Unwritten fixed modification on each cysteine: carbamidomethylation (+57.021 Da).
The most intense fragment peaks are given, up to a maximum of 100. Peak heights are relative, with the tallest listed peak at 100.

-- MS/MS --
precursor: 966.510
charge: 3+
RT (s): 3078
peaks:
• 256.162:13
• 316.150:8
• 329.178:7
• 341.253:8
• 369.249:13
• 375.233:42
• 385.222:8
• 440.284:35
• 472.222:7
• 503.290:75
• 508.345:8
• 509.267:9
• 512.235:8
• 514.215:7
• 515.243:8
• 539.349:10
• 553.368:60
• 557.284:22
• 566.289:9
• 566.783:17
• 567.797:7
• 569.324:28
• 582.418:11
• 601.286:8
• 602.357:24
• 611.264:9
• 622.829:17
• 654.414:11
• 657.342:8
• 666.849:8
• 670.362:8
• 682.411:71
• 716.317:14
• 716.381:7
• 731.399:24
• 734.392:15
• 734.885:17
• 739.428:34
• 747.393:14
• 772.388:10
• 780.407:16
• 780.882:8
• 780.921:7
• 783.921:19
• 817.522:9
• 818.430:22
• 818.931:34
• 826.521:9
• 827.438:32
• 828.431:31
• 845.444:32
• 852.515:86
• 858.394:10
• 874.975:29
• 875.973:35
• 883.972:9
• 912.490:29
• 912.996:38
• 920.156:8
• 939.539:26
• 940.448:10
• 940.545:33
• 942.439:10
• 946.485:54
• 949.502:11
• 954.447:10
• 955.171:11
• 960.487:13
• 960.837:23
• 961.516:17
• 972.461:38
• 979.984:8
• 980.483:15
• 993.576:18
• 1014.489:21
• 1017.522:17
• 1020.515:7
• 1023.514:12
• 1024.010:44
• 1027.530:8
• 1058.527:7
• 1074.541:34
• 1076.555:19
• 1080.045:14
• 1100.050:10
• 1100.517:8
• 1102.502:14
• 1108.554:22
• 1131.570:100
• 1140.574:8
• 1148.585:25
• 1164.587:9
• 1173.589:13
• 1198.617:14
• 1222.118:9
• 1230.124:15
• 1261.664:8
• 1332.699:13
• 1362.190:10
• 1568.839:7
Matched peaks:
* 375.233 = y3+
* 503.290 = y4+
* 602.357 = y5+
* 731.399 = y6+
* 845.444 = y7+
* 946.485 = y8+
* 1017.522 = y9+
* 509.267 = y9++
* 1074.541 = y10+
* 1131.570 = y11+
* 566.289 = y11++
* 622.829 = y12++
* 780.407 = y15++
* 979.984 = y19++
* 1023.514 = y20++
* 1080.045 = y21++
* 1108.554 = y22++
* 256.162 = b3+
* 369.249 = b4+
* 440.284 = b5+
* 553.368 = b6+
* 682.411 = b7+
* 739.428 = b8+
* 852.515 = b9+
* 939.539 = b10+
* 827.438 = y7-H2O+
* 557.284 = y11-H2O++
* 657.342 = y13-H2O++
* 1014.489 = y20-H2O++
* 1100.050 = y22-NH3++
* 341.253 = a4+
* 654.414 = a7+
* 960.837 = parent-NH3+++
* 316.150 = EVS internal
* 329.178 = VQT internal
* 980.483 = y19++ isotope
Best match: AALIALEGISANDVEVSLGGATNEVQTVR [0.99]
Mods: none
Monoisotopic mass: 2896.5142 Da
Backbone bonds with an ion: 19 of 28
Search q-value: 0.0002
Organism: Mycobacterium phage
Observed mass: 2896.508 Da

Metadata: In terms of species, the sample is from Mycobacterium phage Bxb1. Conditions of this sample: material: purified phage particles; extract: SDS lysate, S-trap tryptic digest. Proteins were subjected to digestion with trypsin. The measurements were made on timsTOF Pro 2.